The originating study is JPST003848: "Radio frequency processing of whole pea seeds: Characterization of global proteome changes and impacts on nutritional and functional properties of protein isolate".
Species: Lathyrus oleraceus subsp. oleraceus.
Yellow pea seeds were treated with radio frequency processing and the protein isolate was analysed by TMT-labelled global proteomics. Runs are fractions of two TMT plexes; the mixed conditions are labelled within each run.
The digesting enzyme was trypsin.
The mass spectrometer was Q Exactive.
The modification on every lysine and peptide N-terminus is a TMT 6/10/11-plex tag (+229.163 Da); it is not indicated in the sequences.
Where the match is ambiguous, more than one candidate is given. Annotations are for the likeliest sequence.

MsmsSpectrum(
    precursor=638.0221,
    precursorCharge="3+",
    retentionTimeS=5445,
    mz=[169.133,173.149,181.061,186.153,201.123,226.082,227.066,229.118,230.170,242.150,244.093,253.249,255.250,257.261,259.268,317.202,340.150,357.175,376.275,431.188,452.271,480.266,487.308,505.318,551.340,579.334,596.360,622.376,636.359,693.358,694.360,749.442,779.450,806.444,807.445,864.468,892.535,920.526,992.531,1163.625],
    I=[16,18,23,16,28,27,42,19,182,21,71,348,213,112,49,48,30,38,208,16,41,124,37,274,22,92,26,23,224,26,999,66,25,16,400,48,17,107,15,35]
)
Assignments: 201.123 -> internal DL-CO, 229.118 -> internal DL, 230.170 -> whole tag, 242.150 -> internal LQ, 244.093 -> internal QD, 317.202 -> b(1), 357.175 -> internal LQD, 376.275 -> y(1), 452.271 -> a(2), 480.266 -> b(2), 487.308 -> y(2)-H2O, 505.318 -> y(2), 551.340 -> a(3), 579.334 -> b(3), 636.359 -> y(3), 694.360 -> b(4), 749.442 -> y(4), 779.450 -> a(5), 807.445 -> b(5), 864.468 -> y(5), 892.535 -> a(6), 920.526 -> b(6), 992.531 -> y(6), 1163.625 -> b(8)
Candidate: SYVDLLQDLMEK
Confidence: 0.99
Modified residues: only the fixed ones | Theoretical neutral mass: 1911.0429 Da | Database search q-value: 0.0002 | Source protein: Protein transport protein Sec31B (KIW84_075147, A0A9D4ZXQ5) | Location: 702-713 | Measured neutral mass: 1911.044 Da | Order not shown by the fragments: none